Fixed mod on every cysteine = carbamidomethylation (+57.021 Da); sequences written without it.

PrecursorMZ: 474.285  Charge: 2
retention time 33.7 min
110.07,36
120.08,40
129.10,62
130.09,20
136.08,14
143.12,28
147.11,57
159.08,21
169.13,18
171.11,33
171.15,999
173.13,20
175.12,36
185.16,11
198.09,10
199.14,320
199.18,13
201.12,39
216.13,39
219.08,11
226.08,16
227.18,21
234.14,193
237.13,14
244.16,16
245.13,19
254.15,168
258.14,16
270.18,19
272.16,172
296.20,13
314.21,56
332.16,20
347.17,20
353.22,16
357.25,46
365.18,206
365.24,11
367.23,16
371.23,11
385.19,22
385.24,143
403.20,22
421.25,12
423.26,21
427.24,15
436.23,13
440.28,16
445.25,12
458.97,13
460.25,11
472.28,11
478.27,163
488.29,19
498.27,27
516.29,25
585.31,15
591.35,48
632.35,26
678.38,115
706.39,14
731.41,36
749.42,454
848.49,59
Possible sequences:
1. VVASILMSK, secure
PTMs: none; Chemical formula: C42H78N10O12S; Calculated monoisotopic mass: 946.5521 Da; Intensity explained: 86%; Neutral mass: 946.555 Da; Order not fixed by the main ion series: none
Annotated peaks: a2 (171.15) | y7 (749.42) | b2 (199.14) | y3 (365.18) | y2 (234.14) | int. ASI (272.16) | int. ASI-H2O (254.15) | y4 (478.27) | int. ASIL (385.24) | y6 (678.38) | y1-H2O (129.10) | y8 (848.49) | y1 (147.11) | int. SIL (314.21) | y5 (591.35) | int. SI (201.12) | y2-H2O (216.13) | y7-H2O (731.41) | int. VA (171.11) | int. VA-CO (143.12) | int. IL (227.18) | int. AS (159.08) | y1-NH3 (130.09) | int. SI-CO (173.13) | y3-H2O (347.17) | int. LMS (332.16) | b3 (270.18) | int. LM (245.13) | int. VAS (258.14) | int. SIL-H2O (296.20) | int. IL-CO (199.18) | int. SILM (445.25) | int. VASI (371.23) | int. MS (219.08)

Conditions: For digestion, trypsin was used. Acquired on Q Exactive with HCD.